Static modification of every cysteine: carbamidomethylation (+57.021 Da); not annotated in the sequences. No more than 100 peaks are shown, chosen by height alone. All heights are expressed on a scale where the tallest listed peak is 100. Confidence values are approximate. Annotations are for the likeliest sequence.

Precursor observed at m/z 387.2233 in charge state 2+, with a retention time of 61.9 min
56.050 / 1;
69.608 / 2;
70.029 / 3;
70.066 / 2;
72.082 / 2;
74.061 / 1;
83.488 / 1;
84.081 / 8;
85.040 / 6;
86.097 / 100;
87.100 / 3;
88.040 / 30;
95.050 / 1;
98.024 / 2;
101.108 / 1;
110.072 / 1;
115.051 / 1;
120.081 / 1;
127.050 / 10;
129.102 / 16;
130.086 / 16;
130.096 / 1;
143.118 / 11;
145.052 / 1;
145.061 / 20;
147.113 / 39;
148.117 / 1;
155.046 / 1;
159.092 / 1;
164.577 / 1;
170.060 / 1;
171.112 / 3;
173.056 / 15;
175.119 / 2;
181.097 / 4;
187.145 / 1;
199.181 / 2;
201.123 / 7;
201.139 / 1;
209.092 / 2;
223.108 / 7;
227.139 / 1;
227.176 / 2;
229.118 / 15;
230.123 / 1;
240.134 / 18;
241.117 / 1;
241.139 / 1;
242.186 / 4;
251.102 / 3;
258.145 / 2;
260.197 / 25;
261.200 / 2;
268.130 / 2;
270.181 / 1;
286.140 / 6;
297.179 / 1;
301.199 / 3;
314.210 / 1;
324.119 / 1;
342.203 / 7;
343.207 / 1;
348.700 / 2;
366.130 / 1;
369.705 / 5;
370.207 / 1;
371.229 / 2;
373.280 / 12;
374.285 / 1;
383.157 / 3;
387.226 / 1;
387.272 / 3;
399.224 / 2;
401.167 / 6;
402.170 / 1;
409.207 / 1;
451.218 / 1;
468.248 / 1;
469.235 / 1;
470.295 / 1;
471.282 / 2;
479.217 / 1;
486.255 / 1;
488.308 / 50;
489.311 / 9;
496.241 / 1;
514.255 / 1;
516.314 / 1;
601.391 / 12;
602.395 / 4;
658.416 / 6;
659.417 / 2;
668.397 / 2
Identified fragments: 147.113 [y1+ +K], 260.197 [y2+ +L], 373.280 [y3+ +I], 488.308 [y4+ +D], 601.391 [y5+ +L], 301.199 [y5++], 658.416 [y6+ +G], 173.056 [b2+ +DG], 286.140 [b3+ +L], 401.167 [b4+ +D], 514.255 [b5+ +I], 129.102 [y1-H2O+], 130.086 [y1-NH3+], 242.186 [y2-H2O+], 470.295 [y4-H2O+], 471.282 [y4-NH3+], 155.046 [b2-H2O+], 268.130 [b3-H2O+], 383.157 [b4-H2O+], 496.241 [b5-H2O+], 88.040 [a1+], 145.061 [a2+], 258.145 [a3+], 486.255 [a5+], 387.226 [parent++], 143.118 [internal GL-CO], 171.112 [internal GL], 199.181 [internal IL-CO], 201.123 [internal LD-CO], 227.176 [internal IL], 229.118 [internal LD], 342.203 [internal LDI], 399.224 [internal GLDI], 84.081 [imm(K-NH3)], 86.097 [imm(L/I)], 101.108 [imm(K)], 87.100 [imm(L/I) iso1], 148.117 [y1+ iso1], 230.123 [internal LD iso1], 261.200 [y2+ iso1], 343.207 [internal LDI iso1], 374.285 [y3+ iso1], 402.170 [b4+ iso1], 489.311 [y4+ iso1], 602.395 [y5+ iso1], 659.417 [y6+ iso1]
First choice: DGLDILK - 60%; or DGIDILK - 35%
Leucine and isoleucine cannot be told apart here.
Measured neutral mass: 772.432 Da

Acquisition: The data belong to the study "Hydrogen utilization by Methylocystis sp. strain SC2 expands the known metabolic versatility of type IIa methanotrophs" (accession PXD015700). Species of origin: Methylocystis hydrogenophila. Digestion enzyme: trypsin. Instrument of acquisition: Q Exactive.